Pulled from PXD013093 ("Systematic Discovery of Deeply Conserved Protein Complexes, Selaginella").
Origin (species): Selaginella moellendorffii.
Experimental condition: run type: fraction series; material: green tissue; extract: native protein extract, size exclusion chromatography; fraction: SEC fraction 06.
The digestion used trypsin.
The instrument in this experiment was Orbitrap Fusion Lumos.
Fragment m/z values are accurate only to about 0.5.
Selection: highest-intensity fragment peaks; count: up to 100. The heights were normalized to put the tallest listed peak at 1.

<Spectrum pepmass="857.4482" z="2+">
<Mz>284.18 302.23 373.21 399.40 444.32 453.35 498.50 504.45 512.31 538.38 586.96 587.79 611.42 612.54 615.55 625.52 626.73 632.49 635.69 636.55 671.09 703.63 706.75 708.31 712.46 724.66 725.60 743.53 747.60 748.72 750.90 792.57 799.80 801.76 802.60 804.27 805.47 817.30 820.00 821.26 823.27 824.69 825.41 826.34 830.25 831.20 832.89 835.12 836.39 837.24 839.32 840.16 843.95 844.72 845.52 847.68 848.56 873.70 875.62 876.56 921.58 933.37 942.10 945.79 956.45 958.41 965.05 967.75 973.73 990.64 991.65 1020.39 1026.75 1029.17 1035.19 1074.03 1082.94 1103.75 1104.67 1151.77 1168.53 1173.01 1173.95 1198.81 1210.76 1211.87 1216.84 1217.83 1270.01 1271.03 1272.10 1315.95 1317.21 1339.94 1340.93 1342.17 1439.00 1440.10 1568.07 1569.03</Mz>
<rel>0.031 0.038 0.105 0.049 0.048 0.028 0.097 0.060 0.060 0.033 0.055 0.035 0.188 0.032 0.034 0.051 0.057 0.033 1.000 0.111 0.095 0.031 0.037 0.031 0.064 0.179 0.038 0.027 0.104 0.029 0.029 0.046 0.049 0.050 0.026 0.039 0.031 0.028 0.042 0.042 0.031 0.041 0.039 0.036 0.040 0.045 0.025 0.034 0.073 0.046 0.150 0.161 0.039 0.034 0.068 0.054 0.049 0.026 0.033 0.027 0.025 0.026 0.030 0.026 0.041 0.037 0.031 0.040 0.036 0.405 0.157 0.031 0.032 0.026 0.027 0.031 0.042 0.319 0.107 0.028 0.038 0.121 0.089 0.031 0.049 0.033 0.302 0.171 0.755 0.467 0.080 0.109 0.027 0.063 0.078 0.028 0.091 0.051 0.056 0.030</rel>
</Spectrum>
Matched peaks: b4+ = 399.40; b5+ = 498.50; y4+ = 504.45; b6+ = 611.42; b6+ isotope = 612.54; y5-NH3+ = 615.55; y5+ = 632.49; b7+ = 724.66; b7+ isotope = 725.60; y6+ = 747.60; y6+ isotope = 748.72; y7+ = 875.62; b9+ = 967.75; y8+ = 990.64; y8+ isotope = 991.65; y9+ = 1103.75; y9+ isotope = 1104.67; y10-H2O+ = 1198.81; b11+ = 1210.76; b11+ isotope = 1211.87; y10+ = 1216.84; y10+ isotope = 1217.83; y11+ = 1315.95; b12+ = 1339.94; b13+ = 1439.00; b13+ isotope = 1440.10; b14+ = 1568.07; b14+ isotope = 1569.03
Peptide call: VAEVVIIDQDQEVEK
How sure: 99%
Molecular formula: C74H124N18O28
Monoisotopic mass: 1712.8832 Da
Mass error: -0.8 ppm
Intensity explained: 34%
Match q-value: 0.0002
Organism: Selaginella moellendorffii
Neutral mass: 1712.882 Da
Residues the ladder does not order: V1-V4